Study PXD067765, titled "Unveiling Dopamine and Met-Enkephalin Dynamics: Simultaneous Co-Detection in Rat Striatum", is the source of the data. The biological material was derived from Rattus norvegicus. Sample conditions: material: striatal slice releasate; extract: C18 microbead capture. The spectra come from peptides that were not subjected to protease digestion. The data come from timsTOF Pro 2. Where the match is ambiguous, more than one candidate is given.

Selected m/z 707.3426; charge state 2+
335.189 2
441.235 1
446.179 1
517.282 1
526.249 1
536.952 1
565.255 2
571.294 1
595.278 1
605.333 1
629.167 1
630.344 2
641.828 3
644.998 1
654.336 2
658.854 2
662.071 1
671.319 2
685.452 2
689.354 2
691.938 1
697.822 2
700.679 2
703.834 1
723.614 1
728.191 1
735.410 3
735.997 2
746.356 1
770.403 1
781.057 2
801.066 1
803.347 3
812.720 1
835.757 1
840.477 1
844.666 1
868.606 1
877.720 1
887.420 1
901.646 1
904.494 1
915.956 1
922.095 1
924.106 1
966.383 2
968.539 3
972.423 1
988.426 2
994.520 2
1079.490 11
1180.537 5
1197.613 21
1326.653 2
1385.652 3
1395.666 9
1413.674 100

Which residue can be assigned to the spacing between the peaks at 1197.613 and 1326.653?
Delta = 129.040; match: glutamate (E) (residue mass 129.043).

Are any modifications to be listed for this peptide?
No, none.

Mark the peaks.
335.189 is y3, 840.477 is y7, 968.539 is y9, 1197.613 is y12, 1326.653 is y13, 803.347 is b9, 1079.490 is b11, 1180.537 is b12, 1413.674 is p

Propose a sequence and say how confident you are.
SEGGDGATKYITKS
Probability: 99%

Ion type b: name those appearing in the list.
b9, b11 and b12.

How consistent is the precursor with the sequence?
The error is -5.4 ppm, given a calculated m/z of 707.3464.